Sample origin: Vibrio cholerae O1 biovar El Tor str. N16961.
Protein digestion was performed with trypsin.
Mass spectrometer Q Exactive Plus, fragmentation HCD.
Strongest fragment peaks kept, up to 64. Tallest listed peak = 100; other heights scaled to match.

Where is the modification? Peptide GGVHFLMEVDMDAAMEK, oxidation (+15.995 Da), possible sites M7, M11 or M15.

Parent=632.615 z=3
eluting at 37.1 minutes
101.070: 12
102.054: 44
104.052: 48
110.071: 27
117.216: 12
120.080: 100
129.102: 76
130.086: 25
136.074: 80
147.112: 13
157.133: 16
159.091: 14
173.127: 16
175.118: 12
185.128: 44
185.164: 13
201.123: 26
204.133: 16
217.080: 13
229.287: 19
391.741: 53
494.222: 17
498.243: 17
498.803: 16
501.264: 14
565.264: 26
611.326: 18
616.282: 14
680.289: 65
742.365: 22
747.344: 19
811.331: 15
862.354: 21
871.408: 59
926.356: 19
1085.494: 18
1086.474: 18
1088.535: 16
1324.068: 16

For y4 at 494.222, y5 at 565.264 and y6 at 680.289, M15 gives a match and placement on M11 gives none. The evidence from y5 at 565.264, y6 at 680.289 and b8 at 871.408 fits M15 and not M7. The modification is located at M15, i.e. GGVHFLMEVDMDAAM[Oxidation]EK.

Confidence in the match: 99%
Fragment matches: imm. F at 120.080; y1-H2O at 129.102; y6 at 680.289; b8 at 871.408; imm. M at 104.052; imm. E at 102.054; imm. H at 110.071; y5 at 565.264; y1-NH3 at 130.086; b7 at 742.365; y8-CH4SO at 862.354; y8 at 926.356; b6 at 611.326; b10 at 1085.494; b5 at 498.243; y4 at 494.222; y7 at 811.331; y5-CH4SO at 501.264; y1 at 147.112